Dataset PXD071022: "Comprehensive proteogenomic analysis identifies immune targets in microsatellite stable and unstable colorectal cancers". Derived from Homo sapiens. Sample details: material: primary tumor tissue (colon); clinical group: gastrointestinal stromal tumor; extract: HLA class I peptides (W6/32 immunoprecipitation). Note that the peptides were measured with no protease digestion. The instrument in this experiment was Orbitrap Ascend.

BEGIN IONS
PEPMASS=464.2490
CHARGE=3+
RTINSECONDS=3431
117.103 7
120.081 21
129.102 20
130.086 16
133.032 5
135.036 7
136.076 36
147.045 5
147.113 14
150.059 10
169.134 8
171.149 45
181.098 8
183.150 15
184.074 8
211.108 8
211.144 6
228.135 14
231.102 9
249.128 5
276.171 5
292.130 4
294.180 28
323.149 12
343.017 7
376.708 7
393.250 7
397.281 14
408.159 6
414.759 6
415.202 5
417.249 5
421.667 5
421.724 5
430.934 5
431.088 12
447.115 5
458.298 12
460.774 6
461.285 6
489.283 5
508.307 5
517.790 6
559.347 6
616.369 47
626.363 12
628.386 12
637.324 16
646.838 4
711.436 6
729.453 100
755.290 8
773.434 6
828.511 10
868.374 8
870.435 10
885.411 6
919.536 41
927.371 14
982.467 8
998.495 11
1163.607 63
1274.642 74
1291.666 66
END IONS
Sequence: VQEDQRDLIFK 0.99
Formula: C61H99N17O20
Theoretical neutral mass: 1389.7252 Da
Explained intensity: 39%
Cleavages seen: 6 of 10
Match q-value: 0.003
Labelled peaks: 147.113 y1, 294.180 y2, 919.536 y7, 517.790 y8 2+, 1163.607 y9, 1291.666 y10, 228.135 b2, 129.102 y1-H2O, 130.086 y1-NH3, 276.171 y2-H2O, 1274.642 y10-NH3, 211.108 b2-NH3, 120.081 F immonium